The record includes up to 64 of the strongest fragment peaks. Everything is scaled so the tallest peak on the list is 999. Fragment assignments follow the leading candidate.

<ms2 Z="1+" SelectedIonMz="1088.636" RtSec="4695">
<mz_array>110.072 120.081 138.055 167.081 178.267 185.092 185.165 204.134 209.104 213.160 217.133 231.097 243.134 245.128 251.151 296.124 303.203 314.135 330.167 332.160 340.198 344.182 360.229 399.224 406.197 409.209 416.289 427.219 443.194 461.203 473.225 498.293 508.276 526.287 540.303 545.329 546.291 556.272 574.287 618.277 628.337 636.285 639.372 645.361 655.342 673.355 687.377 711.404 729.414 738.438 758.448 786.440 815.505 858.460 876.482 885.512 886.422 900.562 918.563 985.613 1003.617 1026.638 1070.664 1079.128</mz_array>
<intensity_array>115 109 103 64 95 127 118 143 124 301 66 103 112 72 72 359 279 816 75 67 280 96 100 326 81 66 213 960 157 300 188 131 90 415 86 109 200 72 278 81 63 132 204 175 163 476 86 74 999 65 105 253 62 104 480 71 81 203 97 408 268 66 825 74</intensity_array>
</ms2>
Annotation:
204.134	y_2 +GK
303.203	y_3 +V
416.289	y_4 +I
545.329	y_5 +E
729.414	y_7 +PS
876.482	y_8 +F
213.160	b_2 +LV
360.229	b_3 +F
673.355	b_6 +PSE
786.440	b_7 +I
885.512	b_8 +V
711.404	y_7-18
655.342	b_6-18
185.165	a_2
645.361	a_6
758.448	a_7
296.124	internal PSE-18
314.135	internal PSE
330.167	internal SEI
332.160	internal FPS
399.224	internal EIVG
427.219	internal PSEI
461.203	internal FPSE
526.287	internal PSEIV
120.081	F immonium
Hits:
- LVFPSEIVGK (0.99)
Mods: none | Monoisotopic mass: 1087.6277 Da | Bonds covered: 6 of 9 | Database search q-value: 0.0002 | Order not shown by the fragments: L1-V2, P4-S5, G9-K10

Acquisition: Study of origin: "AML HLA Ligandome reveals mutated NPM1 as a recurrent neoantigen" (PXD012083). Sample: Homo sapiens. Recorded for this sample: clinical group: acute myeloid leukemia; extract: HLA-bound peptides (immunoprecipitation). The experiment did not involve protease digestion of the sample. Ion dissociation was performed by HCD.